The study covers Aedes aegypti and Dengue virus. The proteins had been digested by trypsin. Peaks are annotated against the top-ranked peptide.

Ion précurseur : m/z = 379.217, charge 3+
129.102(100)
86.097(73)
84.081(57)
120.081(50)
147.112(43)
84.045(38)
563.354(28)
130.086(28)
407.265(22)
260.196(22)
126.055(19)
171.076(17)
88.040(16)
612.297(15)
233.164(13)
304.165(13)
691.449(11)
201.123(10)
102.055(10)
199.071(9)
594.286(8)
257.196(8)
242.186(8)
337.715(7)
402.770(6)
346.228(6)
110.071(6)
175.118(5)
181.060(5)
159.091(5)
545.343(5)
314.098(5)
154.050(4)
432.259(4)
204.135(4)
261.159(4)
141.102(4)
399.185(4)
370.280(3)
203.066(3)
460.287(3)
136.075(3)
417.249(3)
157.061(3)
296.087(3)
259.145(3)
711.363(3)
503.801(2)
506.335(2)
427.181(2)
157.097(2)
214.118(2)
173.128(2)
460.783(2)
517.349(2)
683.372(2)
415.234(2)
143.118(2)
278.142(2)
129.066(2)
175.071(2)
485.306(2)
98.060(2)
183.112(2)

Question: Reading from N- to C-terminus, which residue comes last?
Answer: The residue is lysine (K).

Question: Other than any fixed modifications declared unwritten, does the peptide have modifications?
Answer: No reportable modification.

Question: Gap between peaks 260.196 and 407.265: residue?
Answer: The residue matching the gap of 147.069 is phenylalanine (F), residue mass 147.068.

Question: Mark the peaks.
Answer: y1 at 147.112, y2 at 260.196, y3 at 407.265, y3 2+ at 204.135, y4 at 506.335, y5 at 563.354, y6 at 691.449, y6 2+ at 346.228, y7 2+ at 402.770, y8 2+ at 460.287, y9 2+ at 503.801, y1-H2O at 129.102, y1-NH3 at 130.086, y2-H2O at 242.186, y6-NH3 2+ at 337.715, b2-H2O at 199.071, b3-H2O at 314.098, b4-H2O at 427.181, b5-H2O 2+ at 278.142, b6-H2O at 612.297, b7-H2O at 711.363, a1 at 102.055, internal GV at 157.097, internal SD-CO at 175.071, internal SD at 203.066, internal FL-CO at 233.164, internal FL at 261.159, internal GVF at 304.165, internal GVFL at 417.249, internal KGVF at 432.259, Imm-E-H2O at 84.045, Imm-K-NH3 at 84.081, Imm-L/I at 86.097, Imm-D at 88.040, Imm-F at 120.081

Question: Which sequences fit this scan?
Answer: ESDLKGVFLK
Assignment confidence: very strong, 99%